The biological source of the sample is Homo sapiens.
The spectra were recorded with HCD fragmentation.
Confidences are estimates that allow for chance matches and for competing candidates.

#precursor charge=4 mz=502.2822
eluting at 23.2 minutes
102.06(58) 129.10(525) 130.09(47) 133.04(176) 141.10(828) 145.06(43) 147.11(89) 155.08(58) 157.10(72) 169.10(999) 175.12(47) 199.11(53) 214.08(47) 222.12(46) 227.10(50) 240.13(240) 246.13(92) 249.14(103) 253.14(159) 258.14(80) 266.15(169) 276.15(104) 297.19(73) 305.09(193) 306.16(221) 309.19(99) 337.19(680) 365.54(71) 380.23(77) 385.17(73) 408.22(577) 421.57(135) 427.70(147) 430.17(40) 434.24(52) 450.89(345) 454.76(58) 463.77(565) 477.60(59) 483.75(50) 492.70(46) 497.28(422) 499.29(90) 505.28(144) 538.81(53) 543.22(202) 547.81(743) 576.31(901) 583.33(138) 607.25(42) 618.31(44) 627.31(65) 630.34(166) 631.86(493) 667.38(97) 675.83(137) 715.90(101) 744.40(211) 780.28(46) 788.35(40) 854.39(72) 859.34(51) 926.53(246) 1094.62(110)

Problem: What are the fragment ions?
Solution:
102.06: Imm-E
129.10: y1-H2O
130.09: y1-NH3
141.10: a2
147.11: y1
169.10: b2
222.12: b3-H2O
240.13: b3
258.14: y2-H2O
266.15: int. PAP
276.15: y2
297.19: int. PAK
309.19: a4
337.19: b4
365.54: y10 3+
380.23: a5
408.22: b5
421.57: y12 3+
434.24: int. PAPAP
454.76: y8-H2O 2+
463.77: y8 2+
477.60: y14 3+
499.29: y9 2+
505.28: b6
538.81: y10-H2O 2+
547.81: y10 2+
576.31: b7
583.33: y11 2+
630.34: y5
631.86: y12 2+
667.38: y13 2+
715.90: y14 2+
744.40: b9
926.53: y8
1094.62: y10

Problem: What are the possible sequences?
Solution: APAPAPAPAPAPAPAKPKEEK [very strong, 98%]

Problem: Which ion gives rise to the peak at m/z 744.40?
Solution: At m/z 744.40: b9, corresponding to the first 9 residues (APAPAPAPA), charge 1+.

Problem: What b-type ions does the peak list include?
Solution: b2, b3, b4, b5, b6, b7 and b9.